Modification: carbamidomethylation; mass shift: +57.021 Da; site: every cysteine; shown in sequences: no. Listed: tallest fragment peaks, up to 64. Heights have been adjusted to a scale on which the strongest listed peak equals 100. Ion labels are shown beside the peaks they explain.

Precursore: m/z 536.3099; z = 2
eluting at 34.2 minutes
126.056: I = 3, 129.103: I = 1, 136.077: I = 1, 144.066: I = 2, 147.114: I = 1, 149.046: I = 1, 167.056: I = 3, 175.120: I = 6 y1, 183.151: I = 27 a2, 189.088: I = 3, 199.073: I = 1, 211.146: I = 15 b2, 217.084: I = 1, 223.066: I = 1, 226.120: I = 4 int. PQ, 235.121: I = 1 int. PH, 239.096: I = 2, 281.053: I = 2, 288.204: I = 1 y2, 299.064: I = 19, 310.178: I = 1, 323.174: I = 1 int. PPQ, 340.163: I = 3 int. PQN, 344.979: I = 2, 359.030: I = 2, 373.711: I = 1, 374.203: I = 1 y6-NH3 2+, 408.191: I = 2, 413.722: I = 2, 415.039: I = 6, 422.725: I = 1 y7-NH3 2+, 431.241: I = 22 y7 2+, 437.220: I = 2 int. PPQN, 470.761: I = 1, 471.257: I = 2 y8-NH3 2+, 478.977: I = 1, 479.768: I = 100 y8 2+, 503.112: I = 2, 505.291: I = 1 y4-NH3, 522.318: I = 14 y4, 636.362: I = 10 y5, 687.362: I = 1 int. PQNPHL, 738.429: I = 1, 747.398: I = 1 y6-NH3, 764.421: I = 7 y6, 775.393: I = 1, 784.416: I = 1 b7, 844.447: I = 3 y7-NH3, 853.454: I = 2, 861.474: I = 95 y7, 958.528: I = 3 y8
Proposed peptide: LPPQNPHLR, 99%
PTMs: none | Monoisotopic mass: 1070.5985 Da | Precursor mass error: +6.3 ppm | Cleavages seen: 7 of 8 | From protein: Protocadherin beta-5 (PCDHB5, Q9Y5E4) | Protein's organism: Homo sapiens | Observed mass: 1070.605 Da | Order taken from the database: P6-H7

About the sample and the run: Organism of origin: Homo sapiens. The experiment used HCD for fragmentation.